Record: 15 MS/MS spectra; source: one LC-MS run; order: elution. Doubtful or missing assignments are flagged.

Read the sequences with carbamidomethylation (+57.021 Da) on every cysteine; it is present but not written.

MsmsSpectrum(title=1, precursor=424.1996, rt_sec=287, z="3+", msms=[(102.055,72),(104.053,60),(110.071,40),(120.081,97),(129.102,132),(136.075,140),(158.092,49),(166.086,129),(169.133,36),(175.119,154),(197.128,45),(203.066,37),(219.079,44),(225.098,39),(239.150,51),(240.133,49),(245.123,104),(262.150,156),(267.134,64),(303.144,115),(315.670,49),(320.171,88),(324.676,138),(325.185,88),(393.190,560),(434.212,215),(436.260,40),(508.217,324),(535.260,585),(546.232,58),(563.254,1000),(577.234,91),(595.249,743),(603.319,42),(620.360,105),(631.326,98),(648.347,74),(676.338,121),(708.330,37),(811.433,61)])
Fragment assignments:
mz,ion
102.055,immonium E
104.053,immonium M
136.075,immonium Y
158.092,y1-NH3+
175.119,y1+
203.066,SD internal
219.079,MS internal
245.123,y2-NH3+
262.150,y2+
303.144,b2-NH3+
320.171,b2+
393.190,y3+
434.212,b3+
508.217,y4+
535.260,a4+
546.232,b4-NH3+
563.254,b4+
577.234,y5-H2O+
595.249,y5+
648.347,a5+
676.338,b5+
708.330,y6+
ID: YRNELSDMSR
Conf.: firm, 99%
Other possibilities: none

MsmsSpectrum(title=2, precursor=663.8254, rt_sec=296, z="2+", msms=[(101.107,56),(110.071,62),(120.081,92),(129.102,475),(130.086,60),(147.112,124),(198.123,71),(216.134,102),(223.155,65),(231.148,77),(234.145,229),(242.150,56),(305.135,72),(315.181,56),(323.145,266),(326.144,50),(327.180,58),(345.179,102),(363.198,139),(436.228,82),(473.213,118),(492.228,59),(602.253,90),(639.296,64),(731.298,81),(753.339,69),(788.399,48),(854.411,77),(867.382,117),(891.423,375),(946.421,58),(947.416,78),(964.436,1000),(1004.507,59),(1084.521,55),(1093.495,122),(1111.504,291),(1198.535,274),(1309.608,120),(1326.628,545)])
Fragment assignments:
mz,ion
101.107,immonium K
110.071,immonium H
129.102,y1-H2O+
130.086,y1-NH3+
147.112,y1+
305.135,b3-H2O+
323.145,b3+
436.228,b4+
891.423,y8+
1004.507,y9+
ID: NAHIPSESIACK
Conf.: good, 90%
Other possibilities: none

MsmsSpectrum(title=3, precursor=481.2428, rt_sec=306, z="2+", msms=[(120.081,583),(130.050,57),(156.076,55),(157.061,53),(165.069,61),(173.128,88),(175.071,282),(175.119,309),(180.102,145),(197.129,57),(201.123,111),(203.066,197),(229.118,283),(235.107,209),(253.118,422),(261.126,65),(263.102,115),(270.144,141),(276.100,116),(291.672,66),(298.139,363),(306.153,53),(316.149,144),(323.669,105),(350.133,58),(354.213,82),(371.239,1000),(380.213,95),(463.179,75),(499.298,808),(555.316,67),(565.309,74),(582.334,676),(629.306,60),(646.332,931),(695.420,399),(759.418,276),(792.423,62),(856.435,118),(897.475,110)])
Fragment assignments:
mz,ion
173.128,SL-CO internal
175.071,a2+
175.119,y1+
197.129,PV internal
201.123,SL internal
203.066,b2+
261.126,LM[+15.9949] internal
276.100,M[+15.9949]Q internal
291.672,y5-CH4SO++
298.139,b3-H2O+
316.149,b3+
323.669,y5++
354.213,y3-NH3+
371.239,y3+
380.213,y6++
499.298,y4+
582.334,y5-CH4SO+
629.306,y5-NH3+
646.332,y5+
695.420,y6-CH4SO+
759.418,y6+
ID: DSLM[+15.9949]QPVR
Conf.: firm, 99%
Other possibilities: none

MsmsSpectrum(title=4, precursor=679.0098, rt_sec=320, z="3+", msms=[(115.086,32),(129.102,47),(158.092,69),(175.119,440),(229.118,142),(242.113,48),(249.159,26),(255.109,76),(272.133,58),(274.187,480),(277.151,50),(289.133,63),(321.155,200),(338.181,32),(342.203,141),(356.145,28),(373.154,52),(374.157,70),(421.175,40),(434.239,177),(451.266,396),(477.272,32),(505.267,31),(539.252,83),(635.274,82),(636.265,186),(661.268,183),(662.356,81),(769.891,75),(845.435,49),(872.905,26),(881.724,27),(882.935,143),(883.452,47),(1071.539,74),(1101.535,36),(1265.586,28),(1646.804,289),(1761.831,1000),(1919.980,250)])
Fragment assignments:
mz,ion
158.092,y1-NH3+
175.119,y1+
255.109,b2-NH3+
272.133,b2+
274.187,y2+
769.891,y13++
872.905,b15-NH3++
1101.535,y9+
1646.804,b14+
1761.831,b15+
1919.980,y16+
ID: DRPQPPSRPMVQQEDVR
Conf.: good, 90%
Other possibilities: none

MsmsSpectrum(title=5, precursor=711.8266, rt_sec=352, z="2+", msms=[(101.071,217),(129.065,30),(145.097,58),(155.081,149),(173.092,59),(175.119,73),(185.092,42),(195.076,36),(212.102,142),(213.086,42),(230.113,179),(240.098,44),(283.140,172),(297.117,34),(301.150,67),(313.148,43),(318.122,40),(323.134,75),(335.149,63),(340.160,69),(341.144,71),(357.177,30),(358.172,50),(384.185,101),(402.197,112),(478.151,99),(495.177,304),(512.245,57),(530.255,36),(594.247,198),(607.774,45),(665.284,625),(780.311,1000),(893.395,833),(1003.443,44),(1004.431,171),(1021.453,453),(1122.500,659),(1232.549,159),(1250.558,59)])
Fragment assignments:
mz,ion
101.071,immonium Q
145.097,a2+
155.081,b2-H2O+
173.092,b2+
175.119,y1+
212.102,TQ-H2O internal
230.113,TQ internal
283.140,b3-H2O+
301.150,b3+
318.122,y2-NH3+
335.149,y2+
340.160,QTQ-H2O internal
357.177,QID internal
358.172,QTQ internal
384.185,b4-H2O+
402.197,b4+
478.151,y3-NH3+
495.177,y3+
512.245,b5-H2O+
530.255,b5+
594.247,y4+
665.284,y5+
780.311,y6+
893.395,y7+
1003.443,y8-H2O+
1004.431,y8-NH3+
1021.453,y8+
1122.500,y9+
1232.549,y10-H2O+
1250.558,y10+
ID: ATQTQIDAVCCR
Conf.: firm, 99%
Other possibilities: none

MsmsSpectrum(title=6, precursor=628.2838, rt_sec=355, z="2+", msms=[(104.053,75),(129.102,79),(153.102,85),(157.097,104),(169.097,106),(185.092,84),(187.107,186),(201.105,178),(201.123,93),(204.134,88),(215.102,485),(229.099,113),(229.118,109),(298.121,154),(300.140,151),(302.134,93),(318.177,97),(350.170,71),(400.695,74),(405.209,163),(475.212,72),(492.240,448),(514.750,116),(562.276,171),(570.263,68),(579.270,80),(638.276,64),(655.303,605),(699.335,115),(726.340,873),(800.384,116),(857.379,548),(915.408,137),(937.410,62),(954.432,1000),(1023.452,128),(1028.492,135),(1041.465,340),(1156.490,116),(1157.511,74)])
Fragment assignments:
mz,ion
104.053,immonium M
129.102,y1-H2O+
157.097,SP-CO internal
185.092,SP internal
187.107,a2+
201.105,PM-CO internal
204.134,y2+
215.102,b2+
229.099,PM internal
302.134,b3+
318.177,y3+
405.209,y4+
475.212,y5-NH3+
492.240,y5+
638.276,y6-NH3+
655.303,y6+
726.340,y7+
857.379,y8+
937.410,y9-NH3+
954.432,y9+
1023.452,y10-H2O+
1041.465,y10+
1156.490,y11+
ID: VDSPMAYSSNGK
Conf.: firm, 99%
Other possibilities: none

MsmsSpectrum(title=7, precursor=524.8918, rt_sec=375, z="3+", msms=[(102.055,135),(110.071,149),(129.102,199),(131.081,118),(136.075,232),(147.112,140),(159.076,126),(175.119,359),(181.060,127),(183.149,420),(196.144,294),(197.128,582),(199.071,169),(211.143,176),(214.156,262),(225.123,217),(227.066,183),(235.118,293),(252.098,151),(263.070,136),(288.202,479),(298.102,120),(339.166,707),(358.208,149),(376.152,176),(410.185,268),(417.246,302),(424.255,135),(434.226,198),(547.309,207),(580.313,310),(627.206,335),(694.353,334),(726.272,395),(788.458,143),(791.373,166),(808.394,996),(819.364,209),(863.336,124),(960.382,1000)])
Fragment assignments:
mz,ion
102.055,a1+
110.071,immonium H
129.102,y1-H2O+
147.112,y1+
227.066,b2-H2O+
298.102,b3-H2O+
627.206,y4+
726.272,y5+
863.336,y6+
960.382,y7+
ID: EDASPLPHVCCCK
Conf.: good, 90%
Other possibilities: none

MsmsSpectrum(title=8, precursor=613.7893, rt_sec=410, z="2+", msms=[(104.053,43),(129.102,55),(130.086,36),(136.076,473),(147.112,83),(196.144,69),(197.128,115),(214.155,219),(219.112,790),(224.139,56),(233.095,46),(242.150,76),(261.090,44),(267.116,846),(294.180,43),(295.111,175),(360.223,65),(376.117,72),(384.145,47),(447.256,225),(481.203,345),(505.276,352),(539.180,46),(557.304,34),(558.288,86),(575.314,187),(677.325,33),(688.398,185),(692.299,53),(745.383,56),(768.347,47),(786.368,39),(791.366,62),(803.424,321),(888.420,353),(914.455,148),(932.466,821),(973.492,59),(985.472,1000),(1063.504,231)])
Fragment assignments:
mz,ion
104.053,immonium M
129.102,y1-H2O+
130.086,y1-NH3+
136.076,immonium Y
147.112,y1+
214.155,IQ-CO internal
233.095,ME-CO internal
242.150,IQ internal
261.090,ME internal
267.116,a2+
295.111,b2+
360.223,y3+
376.117,MED internal
447.256,y4+
539.180,b4+
557.304,y5-H2O+
558.288,y5-NH3+
575.314,y5+
688.398,y6+
803.424,y7+
914.455,y8-H2O+
932.466,y8+
1063.504,y9+
ID: YMEDIQSNVK
Conf.: firm, 99%
Other possibilities: none

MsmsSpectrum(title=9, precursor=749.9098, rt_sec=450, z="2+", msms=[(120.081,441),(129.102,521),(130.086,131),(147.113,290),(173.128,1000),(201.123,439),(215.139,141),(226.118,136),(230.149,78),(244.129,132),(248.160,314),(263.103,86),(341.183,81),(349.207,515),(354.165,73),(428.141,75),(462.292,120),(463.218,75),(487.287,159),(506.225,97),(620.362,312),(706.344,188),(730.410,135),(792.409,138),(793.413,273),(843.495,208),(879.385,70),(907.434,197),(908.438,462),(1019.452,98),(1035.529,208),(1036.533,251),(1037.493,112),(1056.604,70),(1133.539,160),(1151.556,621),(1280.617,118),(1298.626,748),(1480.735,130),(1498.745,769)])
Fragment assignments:
mz,ion
129.102,y1-H2O+
130.086,y1-NH3+
147.113,y1+
215.139,a2+
354.165,b3-H2O+
487.287,y4+
730.410,y7+
843.495,y8+
1056.604,y10+
ID: ELEANVLATAPDKK
Conf.: good, 90%
Other possibilities: none

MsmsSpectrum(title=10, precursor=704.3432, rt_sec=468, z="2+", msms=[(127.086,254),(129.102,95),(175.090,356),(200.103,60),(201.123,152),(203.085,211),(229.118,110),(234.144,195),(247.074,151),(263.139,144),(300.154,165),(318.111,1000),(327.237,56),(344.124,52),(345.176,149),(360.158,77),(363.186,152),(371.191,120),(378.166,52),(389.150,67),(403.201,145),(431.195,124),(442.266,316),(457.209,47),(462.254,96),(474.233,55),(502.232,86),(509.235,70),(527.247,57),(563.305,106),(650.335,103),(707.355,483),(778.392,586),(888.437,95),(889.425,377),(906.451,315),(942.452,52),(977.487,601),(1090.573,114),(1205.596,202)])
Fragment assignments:
mz,ion
129.102,y1-H2O+
175.090,a2+
200.103,AQ internal
201.123,TV internal
203.085,b2+
229.118,DL internal
234.144,y2+
247.074,MD internal
300.154,DLA internal
318.111,b3+
345.176,y3-H2O+
360.158,MDL internal
363.186,y3+
403.201,a4+
431.195,b4+
462.254,y4+
474.233,a5+
502.232,b5+
563.305,y5+
650.335,y6+
707.355,y7+
778.392,y8+
888.437,y9-H2O+
889.425,y9-NH3+
906.451,y9+
977.487,y10+
1090.573,y11+
1205.596,y12+
ID: AMDLAQAGSTVESK
Conf.: firm, 99%
Other possibilities: none

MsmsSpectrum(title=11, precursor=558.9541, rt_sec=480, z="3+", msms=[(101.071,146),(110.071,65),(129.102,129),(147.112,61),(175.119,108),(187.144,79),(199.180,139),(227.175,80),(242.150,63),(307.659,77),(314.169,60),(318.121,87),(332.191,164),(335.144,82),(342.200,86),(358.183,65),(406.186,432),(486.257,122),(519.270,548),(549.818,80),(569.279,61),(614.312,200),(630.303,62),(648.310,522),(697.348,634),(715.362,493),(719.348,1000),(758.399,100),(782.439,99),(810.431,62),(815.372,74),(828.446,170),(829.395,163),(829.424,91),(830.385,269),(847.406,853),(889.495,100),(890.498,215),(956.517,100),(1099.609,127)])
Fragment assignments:
mz,ion
101.071,immonium Q
175.119,y1+
242.150,LQ internal
307.659,b5++
314.169,AEL internal
318.121,y2-NH3+
335.144,y2+
358.183,b6++
406.186,y3+
486.257,b4+
519.270,y4+
614.312,b5+
630.303,y5-H2O+
648.310,y5+
697.348,b6-H2O+
715.362,b6+
719.348,y6+
810.431,b7-H2O+
828.446,b7+
829.395,y7-H2O+
830.385,y7-NH3+
847.406,y7+
ID: KEEVQTLQAELACR
Conf.: firm, 99%
Other possibilities: none

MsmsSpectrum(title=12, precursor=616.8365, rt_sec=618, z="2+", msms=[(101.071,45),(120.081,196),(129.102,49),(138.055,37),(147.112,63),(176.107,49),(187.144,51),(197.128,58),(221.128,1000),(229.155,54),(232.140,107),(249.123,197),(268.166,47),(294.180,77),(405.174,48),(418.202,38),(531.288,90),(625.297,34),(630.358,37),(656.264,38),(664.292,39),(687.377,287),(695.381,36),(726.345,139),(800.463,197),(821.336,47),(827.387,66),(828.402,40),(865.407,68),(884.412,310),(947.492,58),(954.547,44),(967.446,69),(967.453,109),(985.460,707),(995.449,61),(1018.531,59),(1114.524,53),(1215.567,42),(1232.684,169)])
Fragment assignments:
mz,ion
187.144,a2+
197.128,b2-H2O+
232.140,y2+
268.166,b3-H2O+
418.202,y4+
531.288,y5+
630.358,y6+
687.377,y7+
800.463,y8+
947.492,y9+
1018.531,y10+
ID: ITAM[+15.9949]LGVLADGR
Conf.: firm, 99%
Other possibilities: none

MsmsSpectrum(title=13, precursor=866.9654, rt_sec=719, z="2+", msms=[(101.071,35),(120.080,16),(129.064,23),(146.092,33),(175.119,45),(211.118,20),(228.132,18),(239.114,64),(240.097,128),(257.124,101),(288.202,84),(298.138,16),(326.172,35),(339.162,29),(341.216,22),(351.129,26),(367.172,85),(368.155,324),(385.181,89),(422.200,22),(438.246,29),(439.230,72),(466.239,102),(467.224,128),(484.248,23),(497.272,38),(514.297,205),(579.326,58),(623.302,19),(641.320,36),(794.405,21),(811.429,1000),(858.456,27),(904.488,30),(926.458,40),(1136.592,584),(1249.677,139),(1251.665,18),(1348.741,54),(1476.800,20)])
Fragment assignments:
mz,ion
101.071,a1+
175.119,y1+
228.132,QV internal
239.114,b2-H2O+
240.097,b2-NH3+
257.124,b2+
288.202,y2+
298.138,PAE internal
326.172,PLD internal
341.216,QVL internal
367.172,b3-H2O+
368.155,b3-NH3+
385.181,b3+
466.239,b4-H2O+
467.224,b4-NH3+
484.248,b4+
497.272,y4-NH3+
514.297,y4+
579.326,b5-H2O+
623.302,PLDPAE internal
794.405,y7-NH3+
811.429,y7+
858.456,p-NH3++
904.488,b8-H2O+
926.458,y8+
1136.592,y10+
1249.677,y11+
1348.741,y12+
1476.800,y13+
ID: QQQVLPLDPAEPEIR
Conf.: firm, 99%
Other possibilities: none

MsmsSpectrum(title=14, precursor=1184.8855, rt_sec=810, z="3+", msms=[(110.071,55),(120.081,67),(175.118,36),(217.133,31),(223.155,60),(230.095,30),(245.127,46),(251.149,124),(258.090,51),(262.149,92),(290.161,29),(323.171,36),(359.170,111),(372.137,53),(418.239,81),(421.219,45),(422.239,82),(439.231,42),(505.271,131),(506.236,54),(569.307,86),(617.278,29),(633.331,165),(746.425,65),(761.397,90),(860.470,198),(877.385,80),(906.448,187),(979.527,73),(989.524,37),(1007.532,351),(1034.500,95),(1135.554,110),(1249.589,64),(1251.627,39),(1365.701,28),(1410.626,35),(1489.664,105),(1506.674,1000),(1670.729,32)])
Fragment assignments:
mz,ion
110.071,immonium H
120.081,immonium F
175.118,y1+
223.155,a2+
230.095,PC-CO internal
245.127,y2-NH3+
251.149,b2+
258.090,PC internal
262.149,y2+
323.171,PPGA internal
359.170,PFN internal
418.239,y4+
421.219,b4-H2O+
422.239,PPGAV internal
439.231,b4+
505.271,y5+
506.236,FPFN internal
569.307,PPGAVF internal
633.331,b6+
746.425,y7+
761.397,b8+
860.470,b9+
906.448,y8+
979.527,a10+
989.524,b10-H2O+
1007.532,b10+
1034.500,y9+
1135.554,y10+
1249.589,y11+
1365.701,b13+
1489.664,y13-NH3+
1506.674,y13+
ID: HLTSPPGAVFPFNFQNEYPCNTQCIQSGVSR
Conf.: firm, 99%
Other possibilities: none

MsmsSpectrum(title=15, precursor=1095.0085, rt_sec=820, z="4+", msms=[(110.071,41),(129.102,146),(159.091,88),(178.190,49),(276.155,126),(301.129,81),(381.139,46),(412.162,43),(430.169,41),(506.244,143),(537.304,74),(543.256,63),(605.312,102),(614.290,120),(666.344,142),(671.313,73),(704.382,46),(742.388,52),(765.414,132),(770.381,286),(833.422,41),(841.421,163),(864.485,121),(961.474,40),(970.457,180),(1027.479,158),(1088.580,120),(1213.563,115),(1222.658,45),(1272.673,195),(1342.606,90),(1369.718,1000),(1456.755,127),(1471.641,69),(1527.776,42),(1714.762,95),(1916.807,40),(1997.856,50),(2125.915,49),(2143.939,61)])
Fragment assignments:
mz,ion
110.071,immonium H
129.102,y1-H2O+
159.091,immonium W
543.256,b4+
671.313,b5+
742.388,y13-NH3++
1088.580,y9+
1714.762,b14+
1997.856,b16-NH3+
2125.915,b17-NH3+
ID: QREEQLVSFDSHEEWNQM[+15.9949]QSQEDEVAITEQDLELIK
Conf.: tentative, 60%
Other possibilities: none

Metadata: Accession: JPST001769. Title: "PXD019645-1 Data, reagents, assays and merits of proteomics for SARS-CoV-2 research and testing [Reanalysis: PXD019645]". Enzymatic digestion was performed using trypsin. For these measurements the instrument was Orbitrap Fusion Lumos.